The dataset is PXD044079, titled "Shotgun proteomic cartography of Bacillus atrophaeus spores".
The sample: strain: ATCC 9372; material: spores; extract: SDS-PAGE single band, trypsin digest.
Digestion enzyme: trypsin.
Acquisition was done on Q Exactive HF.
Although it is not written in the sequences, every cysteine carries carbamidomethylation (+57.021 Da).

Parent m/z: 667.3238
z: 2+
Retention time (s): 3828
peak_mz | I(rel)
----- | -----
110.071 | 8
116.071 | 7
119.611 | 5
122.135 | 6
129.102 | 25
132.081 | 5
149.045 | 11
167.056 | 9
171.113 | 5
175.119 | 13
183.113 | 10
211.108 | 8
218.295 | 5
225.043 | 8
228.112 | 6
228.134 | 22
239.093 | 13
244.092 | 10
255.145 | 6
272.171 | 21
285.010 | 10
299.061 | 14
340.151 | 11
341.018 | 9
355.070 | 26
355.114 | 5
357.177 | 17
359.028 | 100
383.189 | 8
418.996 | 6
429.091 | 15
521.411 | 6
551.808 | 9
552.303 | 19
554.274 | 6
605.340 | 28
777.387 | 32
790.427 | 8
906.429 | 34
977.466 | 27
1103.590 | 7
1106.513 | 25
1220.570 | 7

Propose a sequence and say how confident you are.
INEAEGDYGLPR
Certainty: 99%

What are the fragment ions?
ion	m/z
y8	906.429
y7	777.387
y5	605.340
y9	977.466
y10	1106.513
b2	228.134
y2	272.171
b3	357.177
y1	175.119
b3-NH3	340.151
b2-NH3	211.108
y2-NH3	255.145

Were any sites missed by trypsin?
Zero missed sites.

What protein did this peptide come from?
Putative pre-16S rRNA nuclease (BATR1942_11410, A0ABM5LZA0), residues 33 to 44.

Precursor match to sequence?
Taking 667.3228 as the calculated m/z, the error equals +1.5 ppm.